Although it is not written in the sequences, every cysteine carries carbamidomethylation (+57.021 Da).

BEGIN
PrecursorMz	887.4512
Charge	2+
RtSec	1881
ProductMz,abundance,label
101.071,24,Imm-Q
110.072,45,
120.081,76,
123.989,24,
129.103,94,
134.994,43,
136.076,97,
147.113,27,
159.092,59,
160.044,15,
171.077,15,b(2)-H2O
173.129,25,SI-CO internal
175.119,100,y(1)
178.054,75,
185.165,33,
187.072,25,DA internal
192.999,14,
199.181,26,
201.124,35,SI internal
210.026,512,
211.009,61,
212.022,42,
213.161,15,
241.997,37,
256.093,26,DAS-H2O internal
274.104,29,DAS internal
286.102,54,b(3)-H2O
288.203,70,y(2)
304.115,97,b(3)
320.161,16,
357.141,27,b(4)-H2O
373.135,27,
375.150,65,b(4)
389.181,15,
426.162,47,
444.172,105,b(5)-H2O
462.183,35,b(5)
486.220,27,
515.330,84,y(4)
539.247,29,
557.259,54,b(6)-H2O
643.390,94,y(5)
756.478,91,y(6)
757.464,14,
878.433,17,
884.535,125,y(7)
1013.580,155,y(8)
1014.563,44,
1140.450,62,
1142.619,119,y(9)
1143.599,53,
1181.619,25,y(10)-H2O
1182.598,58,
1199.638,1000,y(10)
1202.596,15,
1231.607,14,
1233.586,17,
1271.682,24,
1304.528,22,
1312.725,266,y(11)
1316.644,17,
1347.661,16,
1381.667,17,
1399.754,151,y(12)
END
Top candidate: STDASIGEQ(deam)QLQNILR (confident)
Elemental formula: C73H124N22O29
Precursor mass error: -1.5 ppm
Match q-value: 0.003
Residues the ladder does not order: S1-D3, N13-I14

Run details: Sampled organism(s): Acanthamoeba castellanii str. Neff. Sample details: strain: Neff; material: purified mature cyst walls. Proteins were digested with trypsin.